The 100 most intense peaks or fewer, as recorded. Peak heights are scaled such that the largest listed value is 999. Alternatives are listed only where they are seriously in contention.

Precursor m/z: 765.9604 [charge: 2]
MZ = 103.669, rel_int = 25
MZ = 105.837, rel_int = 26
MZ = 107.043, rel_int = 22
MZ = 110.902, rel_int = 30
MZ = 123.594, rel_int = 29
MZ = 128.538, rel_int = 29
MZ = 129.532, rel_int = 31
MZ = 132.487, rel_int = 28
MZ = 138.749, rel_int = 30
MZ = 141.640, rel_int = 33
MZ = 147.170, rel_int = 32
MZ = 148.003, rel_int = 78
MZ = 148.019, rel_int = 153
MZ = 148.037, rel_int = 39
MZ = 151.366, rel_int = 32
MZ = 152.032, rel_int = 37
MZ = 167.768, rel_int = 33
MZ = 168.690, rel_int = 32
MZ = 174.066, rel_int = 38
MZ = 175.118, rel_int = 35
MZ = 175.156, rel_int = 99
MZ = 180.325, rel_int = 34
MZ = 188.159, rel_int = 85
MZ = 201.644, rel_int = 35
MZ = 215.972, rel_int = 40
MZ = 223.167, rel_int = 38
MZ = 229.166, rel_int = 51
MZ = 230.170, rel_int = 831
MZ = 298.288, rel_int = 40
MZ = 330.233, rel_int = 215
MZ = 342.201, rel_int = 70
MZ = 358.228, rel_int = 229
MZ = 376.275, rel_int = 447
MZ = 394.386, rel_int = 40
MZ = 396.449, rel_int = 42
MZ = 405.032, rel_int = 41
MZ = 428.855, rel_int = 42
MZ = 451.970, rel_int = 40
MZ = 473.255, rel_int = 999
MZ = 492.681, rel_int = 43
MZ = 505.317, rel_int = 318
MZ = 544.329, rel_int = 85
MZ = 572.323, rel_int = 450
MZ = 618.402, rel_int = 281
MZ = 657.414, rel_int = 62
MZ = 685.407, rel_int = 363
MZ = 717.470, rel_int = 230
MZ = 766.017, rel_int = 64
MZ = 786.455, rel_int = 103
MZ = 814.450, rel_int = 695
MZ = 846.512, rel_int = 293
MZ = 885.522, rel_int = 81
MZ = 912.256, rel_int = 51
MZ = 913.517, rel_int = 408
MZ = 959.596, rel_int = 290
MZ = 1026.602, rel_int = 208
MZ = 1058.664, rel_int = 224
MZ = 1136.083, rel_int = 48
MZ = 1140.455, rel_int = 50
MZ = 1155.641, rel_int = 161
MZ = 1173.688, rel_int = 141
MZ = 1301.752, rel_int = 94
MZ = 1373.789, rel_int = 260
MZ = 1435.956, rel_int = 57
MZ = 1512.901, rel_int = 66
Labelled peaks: 376.275 = y1 | 505.317 = y2 | 618.402 = y3 | 717.470 = y4 | 846.512 = y5 | 959.596 = y6 | 1058.664 = y7 | 1173.688 = y8 | 358.228 = b1 | 473.255 = b2 | 572.323 = b3 | 685.407 = b4 | 814.450 = b5 | 913.517 = b6 | 1026.602 = b7 | 1155.641 = b8 | 330.233 = a1 | 544.329 = a3 | 657.414 = a4 | 786.455 = a5 | 885.522 = a6 | 342.201 = internal-VIE | 230.170 = tag ion
Rank 1: [TMT6plex]-QDVIEVIEK[TMT6plex] - 0.99
Calculated monoisotopic mass: 1529.9071 Da; Bonds covered: 8 of 8; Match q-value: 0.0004; Taxon: Mus musculus; Measured neutral mass: 1529.906 Da

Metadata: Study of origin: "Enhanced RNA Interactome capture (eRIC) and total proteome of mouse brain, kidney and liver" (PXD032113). Sample source (organism): Mus musculus. The sample: strain: C57BL/6J; genotype: wild type. Peptides were produced with trypsin as the protease. Instrument = Orbitrap Fusion Lumos.